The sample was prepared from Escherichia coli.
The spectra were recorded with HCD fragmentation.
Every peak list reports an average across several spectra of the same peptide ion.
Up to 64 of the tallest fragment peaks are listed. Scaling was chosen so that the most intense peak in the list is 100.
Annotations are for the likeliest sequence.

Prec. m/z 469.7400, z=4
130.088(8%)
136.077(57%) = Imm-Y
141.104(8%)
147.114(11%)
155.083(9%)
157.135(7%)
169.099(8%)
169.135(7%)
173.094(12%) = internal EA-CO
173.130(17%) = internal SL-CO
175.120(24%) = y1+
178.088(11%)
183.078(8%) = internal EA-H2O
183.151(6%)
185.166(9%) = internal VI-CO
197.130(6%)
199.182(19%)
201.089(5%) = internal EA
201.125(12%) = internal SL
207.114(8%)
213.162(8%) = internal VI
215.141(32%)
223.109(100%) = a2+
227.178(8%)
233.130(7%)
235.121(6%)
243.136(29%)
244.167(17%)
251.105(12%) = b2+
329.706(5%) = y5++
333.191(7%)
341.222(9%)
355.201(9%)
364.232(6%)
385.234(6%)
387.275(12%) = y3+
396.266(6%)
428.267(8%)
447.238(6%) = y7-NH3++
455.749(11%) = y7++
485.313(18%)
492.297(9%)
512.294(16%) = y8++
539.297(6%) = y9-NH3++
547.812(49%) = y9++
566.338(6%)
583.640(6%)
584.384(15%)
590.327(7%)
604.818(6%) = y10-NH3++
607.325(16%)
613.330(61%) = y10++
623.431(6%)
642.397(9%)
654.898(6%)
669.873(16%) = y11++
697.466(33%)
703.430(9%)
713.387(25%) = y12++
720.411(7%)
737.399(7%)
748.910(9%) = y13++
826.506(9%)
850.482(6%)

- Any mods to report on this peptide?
  No modifications to list.

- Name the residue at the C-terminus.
  R, arginine.

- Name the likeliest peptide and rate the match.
  SYEASLMALHDRDVIR (high)

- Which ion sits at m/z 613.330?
  Peak m/z 613.330 -> y10++: the last 10 residues (MALHDRDVIR), charge 2+.

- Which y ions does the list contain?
  y1, y3, y5, y7, y8, y9, y10, y11, y12 and y13.

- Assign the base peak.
  m/z 223.109 is a2+: the first 2 residues (SY), charge 1+, minus CO.